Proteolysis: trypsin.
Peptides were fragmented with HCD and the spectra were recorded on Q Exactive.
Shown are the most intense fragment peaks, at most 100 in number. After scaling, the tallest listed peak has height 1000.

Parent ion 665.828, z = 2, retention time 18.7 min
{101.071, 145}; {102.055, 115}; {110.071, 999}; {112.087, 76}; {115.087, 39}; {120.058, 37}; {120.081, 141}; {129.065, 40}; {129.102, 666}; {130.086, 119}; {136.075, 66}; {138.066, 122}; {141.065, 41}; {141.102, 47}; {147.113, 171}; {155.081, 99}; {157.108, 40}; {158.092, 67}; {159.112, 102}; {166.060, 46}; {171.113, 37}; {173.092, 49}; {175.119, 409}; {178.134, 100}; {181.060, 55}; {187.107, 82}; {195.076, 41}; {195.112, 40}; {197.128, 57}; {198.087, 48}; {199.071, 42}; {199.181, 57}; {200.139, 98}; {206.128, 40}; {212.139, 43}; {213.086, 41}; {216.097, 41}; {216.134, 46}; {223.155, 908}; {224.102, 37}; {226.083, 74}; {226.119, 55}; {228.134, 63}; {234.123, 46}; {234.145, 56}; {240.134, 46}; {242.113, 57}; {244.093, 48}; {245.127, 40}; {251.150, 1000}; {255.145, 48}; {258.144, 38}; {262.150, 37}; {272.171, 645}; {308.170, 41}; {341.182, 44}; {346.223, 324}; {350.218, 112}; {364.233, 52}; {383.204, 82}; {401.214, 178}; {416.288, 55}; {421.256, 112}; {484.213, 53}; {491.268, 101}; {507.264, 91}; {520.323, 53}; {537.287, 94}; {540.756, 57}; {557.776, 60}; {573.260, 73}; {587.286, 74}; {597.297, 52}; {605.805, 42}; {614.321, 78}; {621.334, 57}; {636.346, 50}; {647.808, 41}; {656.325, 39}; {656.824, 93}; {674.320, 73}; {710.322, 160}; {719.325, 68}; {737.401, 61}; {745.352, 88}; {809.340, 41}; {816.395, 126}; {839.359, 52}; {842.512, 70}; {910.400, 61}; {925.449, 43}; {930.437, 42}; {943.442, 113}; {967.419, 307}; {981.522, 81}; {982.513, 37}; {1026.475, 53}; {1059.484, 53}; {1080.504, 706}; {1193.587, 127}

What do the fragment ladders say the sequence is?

At charge 2+, a precursor m/z of 665.828 gives a neutral mass of 1329.641 Da.

y ladder, starting at 19.018 for water plus a proton, read from the C-terminus:
y1 175.119: +156.101 = R
y2 272.171: +97.052 = P
y3 401.214: +129.043 = E
y5 573.260: +172.046 = maybe D + G; order not shown
y6 710.322: +137.062 = H
y7 839.359: +129.037 = E
y8 910.400: +71.041 = A
y9 967.419: +57.019 = G
y10 1080.504: +113.085 = L/I
y11 1193.587: +113.083 = L/I
Subtracting the last y ion from MH+: 137.06 = H

b series, reading in from the N-terminus, initial value a proton (1.007):
b2 251.150: +250.143 = maybe H + L/I; order not shown
b3 364.233: +113.083 = L/I
b4 421.256: +57.023 = G
b6 621.334: +200.078 = maybe A + E; order not shown
b? 930.437: +309.103 = a gap that this step does not resolve
b? 1059.484: +129.047 = E
What remains between the final b ion and the whole peptide (MH+, less water)? 253.15 = maybe P + R; order not shown

Result: HLLGAEH<172.046>EPR, incomplete where a mass is shown. Mass does not tell L from I, so L stands for either.

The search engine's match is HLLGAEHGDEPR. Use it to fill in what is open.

GD accounts for the 172.046 gap (calc. 172.048).
Peptide mass: 1329.643 Da (calculated).

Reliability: 0.99
Marked peaks: y1 = 175.12 | y2 = 272.17 | y3 = 401.21 | y5 = 573.26 | y6 = 710.32 | y7 = 839.36 | y8 = 910.40 | y9 = 967.42 | y9(2+) = 484.21 | y10 = 1080.50 | y10(2+) = 540.76 | y11 = 1193.59 | y11(2+) = 597.30 | b2 = 251.15 | b3 = 364.23 | b4 = 421.26 | b6 = 621.33 | b9 = 930.44 | b10 = 1059.48 | y1-H2O = 157.11 | y1-NH3 = 158.09 | y2-NH3 = 255.15 | y3-H2O = 383.20 | b3-H2O = 346.22 | a2 = 223.16 | parent-H2O(2+) = 656.82 | GA-CO internal = 101.07 | GA internal = 129.07 | LG internal = 171.11 | imm(E) = 102.06 | imm(H) = 110.07 | imm(R-NH3) = 112.09